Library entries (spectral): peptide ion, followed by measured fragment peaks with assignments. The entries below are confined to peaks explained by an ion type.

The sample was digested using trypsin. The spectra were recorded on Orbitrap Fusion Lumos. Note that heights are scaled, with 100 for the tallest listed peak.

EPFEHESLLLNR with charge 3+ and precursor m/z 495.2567
[102.054, 2] "a1"
[110.071, 23] "imm H"
[120.081, 23] "imm F"
[158.092, 2] "y1-17"
[173.128, 4] "int(SL-28)"
[175.119, 18] "y1"
[199.107, 2] "a2"
[199.180, 7] "int(LL-28)"
[201.123, 2] "int(SL)"
[209.092, 18] "b2-18"
[227.175, 3] "int(LL)"
[228.133, 2] "int(LN)"
[239.114, 2] "int(EH-28)"
[249.097, 7] "int(EH-18)"
[249.124, 2] "int(FE-28)"
[267.108, 10] "int(EH)"
[272.135, 13] "y2-17"
[277.118, 3] "int(FE)"
[289.162, 27] "y2"
[336.130, 2] "int(HES-18)"
[354.139, 4] "int(HES)"
[385.219, 7] "y3-17"
[402.245, 100] "y3"
[414.176, 3] "int(FEH)"
[419.674, 2] "b7-18^2"
[483.181, 2] "int(EHES)"
[498.303, 2] "y4-17"
[515.329, 78] "y4"
[622.262, 17] "b5-18"
[628.417, 12] "y5"
[715.447, 19] "y6"
[751.303, 28] "b6-18"
[826.479, 2] "y7-18"
[838.334, 53] "b7-18"
[844.487, 18] "y7"
[951.419, 17] "b8-18"
[981.547, 25] "y8"
[1092.575, 5] "y9-18"
[1110.593, 4] "y9"
[1239.642, 2] "y10-18"
[1354.708, 2] "y11"
Confidence in the match: very high

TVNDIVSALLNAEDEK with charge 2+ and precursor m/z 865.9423
[129.102, 8] "y1-18"
[173.128, 98] "a2"
[201.123, 48] "b2"
[202.083, 10] "int(ND-28)"
[230.076, 42] "int(ND)"
[258.146, 10] "y2-18"
[276.154, 8] "y2"
[315.128, 7] "int(NAE)"
[315.167, 26] "b3"
[329.145, 16] "int(VND)"
[343.161, 35] "int(NDI)"
[371.228, 8] "int(IVSA)"
[391.181, 14] "y3"
[412.181, 16] "b4-18"
[430.192, 69] "b4"
[442.231, 8] "int(VNDI)"
[520.227, 23] "y4"
[525.266, 17] "b5-18"
[591.262, 26] "y5"
[705.304, 51] "y6"
[818.385, 38] "y7"
[931.473, 28] "y8"
[1002.509, 28] "y9"
[1072.514, 10] "y10-17"
[1089.542, 100] "y10"
[1188.605, 84] "y11"
Confidence in the match: very high

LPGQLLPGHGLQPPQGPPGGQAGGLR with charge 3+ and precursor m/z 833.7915
[101.070, 2] "imm Q"
[110.071, 3] "imm H"
[127.086, 2] "int(PG-28)"
[155.081, 2] "int(PG)"
[175.118, 2] "y1"
[183.148, 2] "a2"
[186.086, 1] "int(GQ)"
[195.112, 1] "int(PP)"
[211.144, 2] "b2"
[226.118, 2] "int(QP)"
[283.139, 10] "int(PGQ)"
[299.171, 1] "int(GQL)"
[323.170, 3] "int(QPP)"
[349.162, 2] "int(PGHG)"
[368.229, 3] "a4"
[380.193, 4] "int(PPQG)"
[396.224, 9] "b4"
[436.231, 2] "int(HGLQ)"
[462.246, 4] "int(PGHGL)"
[473.284, 1] "y5"
[481.315, 3] "a5"
[492.283, 2] "b5-17"
[509.307, 6] "b5"
[542.318, 2] "b11^2"
[590.303, 16] "int(PGHGLQ)"
[594.396, 1] "a6"
[597.335, 1] "b12-18^2"
[622.394, 4] "b6"
[636.333, 1] "y14-17^2"
[658.359, 1] "y7"
[703.395, 4] "b14^2"
[715.389, 4] "y8"
[812.436, 20] "y9"
[909.490, 29] "y10"
[913.521, 4] "b9"
[930.967, 1] "y20-17^2"
[966.510, 26] "y11"
[970.547, 12] "b10"
[1077.545, 4] "y12-17"
[1083.629, 3] "b11"
[1094.566, 6] "y12"
[1191.618, 29] "y13"
[1211.691, 16] "b12"
[1271.641, 2] "y14-17"
[1288.672, 100] "y14"
[1877.974, 4] "y20"
Confidence in the match: very high

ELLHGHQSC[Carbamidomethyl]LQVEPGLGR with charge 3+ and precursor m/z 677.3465
[101.071, 5] "imm Q"
[110.071, 6] "imm H"
[133.043, 3] "imm C(cam)"
[155.081, 2] "int(PG)"
[175.119, 5] "y1"
[195.087, 3] "int(HG)"
[215.138, 13] "a2"
[225.122, 2] "b2-18"
[229.118, 2] "int(VE)"
[232.140, 5] "y2"
[242.149, 2] "int(LQ)"
[243.133, 9] "b2"
[246.126, 2] "int(C[Carbamidomethyl]L-28)"
[248.070, 2] "int(SC[Carbamidomethyl])"
[268.164, 1] "int(PGL)"
[274.121, 1] "int(C[Carbamidomethyl]L)"
[323.144, 2] "int(GHQ)"
[345.224, 1] "y3"
[402.181, 1] "int(C[Carbamidomethyl]LQ)"
[402.244, 5] "y4"
[419.234, 2] "y8-18^2"
[475.266, 2] "b4-18"
[482.272, 5] "y5-17"
[493.278, 3] "b4"
[499.297, 100] "y5"
[531.742, 15] "b9^2"
[610.328, 9] "y6-18"
[628.341, 33] "y6"
[659.362, 2] "a6"
[669.339, 4] "b6-18"
[687.355, 8] "b6"
[727.409, 46] "y7"
[797.403, 7] "b7-18"
[815.415, 12] "b7"
[829.404, 2] "y15-17^2"
[837.461, 4] "y8-18"
[837.911, 3] "y15^2"
[838.436, 17] "y8-17"
[855.465, 27] "y8"
[884.436, 12] "b8-18"
[902.444, 11] "b8"
[968.552, 10] "y9"
[1034.480, 19] "a9"
[1044.464, 23] "b9-18"
[1062.470, 6] "b9"
[1128.583, 5] "y10"
[1147.564, 10] "a10"
[1157.554, 7] "b10-18"
[1158.536, 1] "b10-17"
[1175.563, 27] "b10"
[1215.619, 5] "y11"
[1275.630, 4] "a11"
[1285.604, 15] "b11-18"
[1303.619, 25] "b11"
[1343.677, 1] "y12"
[1402.691, 3] "b12"
[1480.734, 3] "y13"
[1537.758, 4] "y14"
[1770.863, 3] "y16-17"
Confidence in the match: very high

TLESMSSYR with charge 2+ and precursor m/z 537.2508
[102.055, 2] "imm E"
[136.075, 2] "imm Y"
[175.119, 6] "y1"
[187.144, 91] "a2"
[197.129, 3] "b2-18"
[215.139, 24] "b2"
[425.211, 3] "y3"
[512.247, 13] "y4"
[643.287, 12] "y5"
[841.345, 12] "y7-18"
[859.360, 100] "y7"
[972.444, 4] "y8"
Confidence in the match: very high

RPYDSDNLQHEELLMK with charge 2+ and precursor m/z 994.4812
[110.071, 12] "imm H"
[129.102, 2] "y1-18"
[130.086, 1] "y1-17"
[147.113, 5] "y1"
[227.174, 1] "int(LL)"
[249.097, 1] "int(HE-18)"
[254.161, 2] "b2"
[259.091, 2] "int(EE)"
[267.108, 3] "int(HE)"
[278.152, 6] "y2"
[372.177, 2] "int(EEL)"
[378.140, 3] "int(HEE-18)"
[391.237, 3] "y3"
[396.150, 6] "int(HEE)"
[481.228, 2] "b8^2"
[504.322, 5] "y4"
[509.236, 3] "int(HEEL)"
[515.219, 1] "b4-17"
[532.250, 12] "b4"
[604.766, 1] "b10-18^2"
[605.274, 3] "b10-17^2"
[633.367, 4] "y5"
[669.294, 2] "b11-18^2"
[717.284, 2] "b6-17"
[733.815, 4] "b12-18^2"
[734.311, 19] "b6"
[762.415, 2] "y6"
[777.358, 2] "y13-18^2"
[790.351, 6] "b13-18^2"
[831.334, 1] "b7-17"
[848.357, 6] "b7"
[899.453, 1] "y7"
[933.447, 5] "a8"
[961.432, 10] "b8"
[985.976, 3] "p-17^2"
[1061.499, 6] "a9"
[1071.478, 4] "b9-18"
[1089.490, 29] "b9"
[1226.554, 21] "b10"
[1254.645, 1] "y10"
[1327.597, 7] "a11"
[1338.569, 7] "b11-17"
[1355.593, 39] "b11"
[1456.639, 1] "a12"
[1484.637, 100] "b12"
[1569.724, 9] "a13"
[1597.719, 42] "b13"
[1693.781, 2] "b14-17"
[1710.797, 14] "b14"
Confidence in the match: very high